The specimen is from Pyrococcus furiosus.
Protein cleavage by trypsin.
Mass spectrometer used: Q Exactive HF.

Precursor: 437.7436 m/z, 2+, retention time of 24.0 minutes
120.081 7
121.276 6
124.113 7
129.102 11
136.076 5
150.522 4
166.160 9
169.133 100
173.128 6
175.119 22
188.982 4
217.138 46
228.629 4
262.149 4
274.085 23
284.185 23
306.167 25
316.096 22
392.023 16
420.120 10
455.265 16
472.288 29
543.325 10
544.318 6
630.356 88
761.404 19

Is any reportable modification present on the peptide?
No, there is none to report.

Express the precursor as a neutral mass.
Mass (neutral) 873.473 Da, computed as (m/z − 1.00728) × 2.

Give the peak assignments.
{"y1 +R": 175.119, "y2 +S": 262.149, "y4 +PL": 472.288, "y5 +A": 543.325, "y6 +S": 630.356, "y7 +M": 761.404, "y4-NH3": 455.265, "a2": 217.138}

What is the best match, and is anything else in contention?
LMSAPLSR, almost certain

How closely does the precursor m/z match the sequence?
We calculate m/z 437.7444, so the error is -1.8 ppm.